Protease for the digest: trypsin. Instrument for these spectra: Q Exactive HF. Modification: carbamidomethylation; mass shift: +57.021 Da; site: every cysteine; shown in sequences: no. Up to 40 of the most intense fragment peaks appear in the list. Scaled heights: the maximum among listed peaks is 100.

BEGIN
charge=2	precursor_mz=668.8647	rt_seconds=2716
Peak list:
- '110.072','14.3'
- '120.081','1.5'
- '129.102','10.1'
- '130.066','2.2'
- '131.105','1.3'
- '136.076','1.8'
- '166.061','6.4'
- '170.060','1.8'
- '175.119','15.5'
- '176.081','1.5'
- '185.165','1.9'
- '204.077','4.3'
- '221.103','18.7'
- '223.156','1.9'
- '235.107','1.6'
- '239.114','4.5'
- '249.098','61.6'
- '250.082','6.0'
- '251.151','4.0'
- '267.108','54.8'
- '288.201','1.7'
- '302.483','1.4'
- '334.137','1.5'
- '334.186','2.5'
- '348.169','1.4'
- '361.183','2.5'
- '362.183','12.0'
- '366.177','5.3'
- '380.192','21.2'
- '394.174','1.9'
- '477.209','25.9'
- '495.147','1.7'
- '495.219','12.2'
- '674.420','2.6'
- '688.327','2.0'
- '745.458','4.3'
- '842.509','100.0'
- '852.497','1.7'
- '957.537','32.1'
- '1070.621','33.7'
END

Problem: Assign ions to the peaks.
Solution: 175.119: y1 | 288.201: y2 | 674.420: y6 | 745.458: y7 | 842.509: y8 | 957.537: y9 | 1070.621: y10 | 267.108: b2 | 380.192: b3 | 495.219: b4 | 249.098: b2-H2O | 362.183: b3-H2O | 477.209: b4-H2O | 239.114: a2 | 223.156: internal HL-CO | 251.151: internal HL | 366.177: internal HLD | 110.072: immonium H

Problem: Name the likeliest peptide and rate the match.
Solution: EHLDPASSVLLR
Probability: 0.99